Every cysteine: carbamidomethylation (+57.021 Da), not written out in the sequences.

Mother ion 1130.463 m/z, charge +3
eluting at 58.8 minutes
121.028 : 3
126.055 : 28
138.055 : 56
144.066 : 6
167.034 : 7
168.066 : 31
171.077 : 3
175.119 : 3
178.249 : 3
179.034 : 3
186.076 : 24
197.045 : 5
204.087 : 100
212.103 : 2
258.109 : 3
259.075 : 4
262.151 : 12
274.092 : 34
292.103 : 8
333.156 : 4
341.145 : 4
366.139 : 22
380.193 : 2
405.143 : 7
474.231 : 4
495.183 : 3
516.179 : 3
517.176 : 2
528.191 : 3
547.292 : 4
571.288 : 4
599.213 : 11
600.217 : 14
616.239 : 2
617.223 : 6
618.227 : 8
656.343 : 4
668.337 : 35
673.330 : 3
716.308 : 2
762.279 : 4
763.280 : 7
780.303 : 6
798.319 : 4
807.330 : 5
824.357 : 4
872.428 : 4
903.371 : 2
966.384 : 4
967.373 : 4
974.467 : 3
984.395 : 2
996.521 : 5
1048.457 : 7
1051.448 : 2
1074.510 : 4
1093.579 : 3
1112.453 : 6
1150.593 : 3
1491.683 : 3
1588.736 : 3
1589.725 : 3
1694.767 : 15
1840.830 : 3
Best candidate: FEN(+1897.68)QTGFPPPDSR
Match confidence: strong, 90%
Other contenders: none close
PTMs: an N-glycan of composition HexNAc4Hex4Fuc1NeuAc1 on N3
Backbone bonds with an ion: 6 of 12
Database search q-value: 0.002
From protein: Versican core protein (VCAN, P13611)
Species: Homo sapiens
Measured neutral mass: 3388.367 Da
Fragment matches: y1 (175.119) | y2 (262.151) | y4 (474.231) | y5 (571.288) | y6 (668.337) | y8 (872.428) | b7 (824.357) | b7-NH3 (807.330) | oxonium HexNAc fragment (138.055) | oxonium HexNAc fragment (144.066) | oxonium HexNAc-2H2O (168.066) | oxonium HexNAc-H2O (186.076) | oxonium HexNAc (204.087) | oxonium NeuAc-H2O (274.092) | oxonium NeuAc (292.103) | oxonium HexHexNAc (366.139) | oxonium Hex2HexNAc (528.191) | Y0 (1491.683) | Y1 (1694.767) | Y1+Fuc (1840.830)

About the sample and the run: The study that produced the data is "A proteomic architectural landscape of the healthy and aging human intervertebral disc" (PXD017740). Species: Homo sapiens. Cleaved with trypsin. The mass spectrometer used was Orbitrap Fusion Lumos, with HCD as the fragmentation method.